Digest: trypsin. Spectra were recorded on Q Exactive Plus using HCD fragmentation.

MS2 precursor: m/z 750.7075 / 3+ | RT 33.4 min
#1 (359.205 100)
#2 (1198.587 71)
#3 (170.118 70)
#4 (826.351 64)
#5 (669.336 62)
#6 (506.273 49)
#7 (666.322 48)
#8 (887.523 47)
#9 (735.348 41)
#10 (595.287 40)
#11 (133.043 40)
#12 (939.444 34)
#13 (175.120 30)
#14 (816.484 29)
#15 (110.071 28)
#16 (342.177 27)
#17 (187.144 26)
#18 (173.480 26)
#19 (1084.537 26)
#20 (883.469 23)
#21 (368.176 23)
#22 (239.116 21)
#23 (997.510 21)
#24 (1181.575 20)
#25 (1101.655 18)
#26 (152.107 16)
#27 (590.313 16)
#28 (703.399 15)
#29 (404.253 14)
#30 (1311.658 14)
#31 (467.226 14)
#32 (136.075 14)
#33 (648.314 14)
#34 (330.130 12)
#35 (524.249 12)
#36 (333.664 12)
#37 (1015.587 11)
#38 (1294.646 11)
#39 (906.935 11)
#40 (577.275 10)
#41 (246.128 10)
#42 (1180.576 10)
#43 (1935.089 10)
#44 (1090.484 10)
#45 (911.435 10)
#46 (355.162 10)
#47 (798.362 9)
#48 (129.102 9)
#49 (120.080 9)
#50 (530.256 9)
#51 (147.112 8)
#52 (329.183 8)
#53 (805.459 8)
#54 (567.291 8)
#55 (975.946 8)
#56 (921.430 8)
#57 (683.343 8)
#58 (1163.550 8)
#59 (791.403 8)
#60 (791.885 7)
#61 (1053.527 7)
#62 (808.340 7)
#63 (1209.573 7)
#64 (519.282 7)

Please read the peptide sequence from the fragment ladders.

Precursor m/z 750.7075, charge 3+, neutral mass 2249.101 Da.

Reading the y ions from the C-terminus, with water plus a proton (19.018) as the start:
y1 175.120: +156.102 = R
y3 359.205: +184.085 = perhaps P + S (order unknown)
y4 506.273: +147.068 = F
y5 669.336: +163.063 = Y
y? 883.469: +214.133 = perhaps L/I + T (order unknown)
y? 997.510: +114.041 = N
y? 1084.537: +87.027 = S
y? 1198.587: +114.050 = N
y? 1311.658: +113.071 = L/I
Going from the last y ion to the whole peptide (MH+): 938.45 = a gap that this step does not resolve

From the N-terminus, the b series, with one proton (1.007) as its origin:
b2 239.116: +238.109 = perhaps H + T (order unknown)
b4 467.226: +228.110 = perhaps D + L/I, or E + V, or M + P (order unknown)
b5 524.249: +57.023 = G
b6 595.287: +71.038 = A
b7 666.322: +71.035 = A
b8 826.351: +160.029 = C(+57.02)
b9 939.444: +113.093 = L/I

Partial sequence: [gap 238.109][gap 228.110]GAAC[+57.0215]LLNSN[gap 214.133]YF[gap 184.085]R. Any L could be I.

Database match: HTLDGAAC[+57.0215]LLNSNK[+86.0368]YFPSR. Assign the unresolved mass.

238.109 = HT (calculated 238.107)
228.110 = LD (calculated 228.111)
214.133 = K[+86.0368] (calculated 214.132)
184.085 = PS (calculated 184.085)
Calculated mass 2249.090 Da; observed 2249.101 Da.

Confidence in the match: 90%
Peak labels: y1 at 175.120; y3 at 359.205; y4 at 506.273; y5 at 669.336; y6 at 883.469; y7 at 997.510; y8 at 1084.537; y9 at 1198.587; y10 at 1311.658; b2 at 239.116; b4 at 467.226; b5 at 524.249; b6 at 595.287; b7 at 666.322; b7^2 at 333.664; b8 at 826.351; b9 at 939.444; y3-NH3 at 342.177; y9-H2O at 1180.576; y9-NH3 at 1181.575; y10-NH3 at 1294.646; b6-H2O at 577.275; b7-H2O at 648.314; b8-H2O at 808.340; b9-H2O at 921.430; a6 at 567.291; a8 at 798.362; internal NK[+86.0368] at 329.183; internal NSNK[+86.0368] at 530.256; immonium H at 110.071; immonium F at 120.080; immonium C(cam) at 133.043; immonium Y at 136.075